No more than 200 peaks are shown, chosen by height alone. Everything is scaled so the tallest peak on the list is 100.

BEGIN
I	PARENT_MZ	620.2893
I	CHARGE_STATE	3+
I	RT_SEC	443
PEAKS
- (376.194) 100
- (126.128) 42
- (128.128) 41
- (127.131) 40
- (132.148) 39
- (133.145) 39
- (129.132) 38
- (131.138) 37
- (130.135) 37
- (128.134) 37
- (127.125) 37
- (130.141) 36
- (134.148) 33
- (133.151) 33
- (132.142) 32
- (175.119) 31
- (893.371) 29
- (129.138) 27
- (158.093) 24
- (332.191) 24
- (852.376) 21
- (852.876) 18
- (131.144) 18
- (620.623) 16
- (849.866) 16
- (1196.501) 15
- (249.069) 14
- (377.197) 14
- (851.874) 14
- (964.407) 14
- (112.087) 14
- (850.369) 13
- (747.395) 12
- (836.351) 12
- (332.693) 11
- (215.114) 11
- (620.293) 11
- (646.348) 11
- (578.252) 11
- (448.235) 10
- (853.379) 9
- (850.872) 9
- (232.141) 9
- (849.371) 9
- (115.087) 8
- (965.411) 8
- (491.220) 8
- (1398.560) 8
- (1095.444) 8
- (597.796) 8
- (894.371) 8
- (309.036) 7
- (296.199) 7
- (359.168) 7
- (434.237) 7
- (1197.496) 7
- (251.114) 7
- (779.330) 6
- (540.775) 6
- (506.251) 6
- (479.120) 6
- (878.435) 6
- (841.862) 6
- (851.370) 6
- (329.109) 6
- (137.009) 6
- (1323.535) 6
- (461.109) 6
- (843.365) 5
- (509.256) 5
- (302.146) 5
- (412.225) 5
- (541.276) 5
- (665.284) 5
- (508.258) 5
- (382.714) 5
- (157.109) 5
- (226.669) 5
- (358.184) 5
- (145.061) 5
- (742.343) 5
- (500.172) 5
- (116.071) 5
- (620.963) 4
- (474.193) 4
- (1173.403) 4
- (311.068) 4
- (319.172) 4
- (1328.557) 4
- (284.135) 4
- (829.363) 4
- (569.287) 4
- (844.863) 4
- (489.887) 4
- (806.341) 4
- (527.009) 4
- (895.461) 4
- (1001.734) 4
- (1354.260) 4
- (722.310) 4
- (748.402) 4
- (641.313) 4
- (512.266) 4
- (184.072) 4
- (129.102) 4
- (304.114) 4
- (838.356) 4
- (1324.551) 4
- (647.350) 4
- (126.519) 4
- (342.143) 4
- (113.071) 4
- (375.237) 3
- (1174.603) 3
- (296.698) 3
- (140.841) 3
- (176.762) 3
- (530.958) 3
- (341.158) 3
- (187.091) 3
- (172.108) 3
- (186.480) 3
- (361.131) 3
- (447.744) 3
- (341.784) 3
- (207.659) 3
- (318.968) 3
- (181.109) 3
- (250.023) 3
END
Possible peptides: {"[TMTpro]-RSDTMAGGGGSSDGSGR": "high, 99%"}
Formula: C64[13C]7H120N24[15N]2O30S | Monoisotopic mass: 1857.8560 Da | Neutral mass: 1857.846 Da | Residues whose order the peaks leave open: S2-D3
Matched peaks: 175.12 y1, 232.14 y2, 319.17 y3, 376.19 y4, 491.22 y5, 578.25 y6, 665.28 y7, 722.31 y8, 779.33 y9, 836.35 y10, 893.37 y11, 964.41 y12, 1095.44 y13, 1196.50 y14, 1398.56 y16, 332.19 b3^2, 382.71 b4^2, 895.46 b5, 448.24 b5^2, 512.27 b7^2, 540.78 b8^2, 569.29 b9^2, 597.80 b10^2, 641.31 b11^2, 742.34 b13^2, 157.11 y1-18, 158.09 y1-17, 215.11 y2-17, 302.15 y3-17, 358.18 y4-18, 359.17 y4-17, 474.19 y5-17, 646.35 b3-17, 747.40 b4-17, 878.44 b5-17, 620.29 parent^3, 145.06 int GS, 304.11 int SDT, 112.09 immonium R-17, 126.13 reporter, 127.13 reporter, 127.13 reporter, 128.13 reporter, 128.13 reporter, 129.13 reporter, 129.14 reporter, 130.14 reporter, 130.14 reporter, 131.14 reporter, 131.14 reporter, 132.14 reporter, 132.15 reporter, 133.15 reporter, 133.15 reporter, 134.15 reporter, 332.69 b3^2 isotope, 377.20 y4 isotope, 541.28 b8^2 isotope, 620.62 parent^3 isotope, 620.96 parent^3 2nd isotope, 647.35 b3-17 isotope, 748.40 b4-17 isotope, 894.37 y11 isotope, 965.41 y12 isotope, 1197.50 y14 isotope

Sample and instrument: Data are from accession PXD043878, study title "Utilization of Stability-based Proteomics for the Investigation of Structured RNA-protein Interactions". Organism: Homo sapiens. Sample conditions: strain: LNCaP; material: nuclear lysate. Proteolytic enzyme: trypsin. Measured on Orbitrap Exploris 480 (HCD).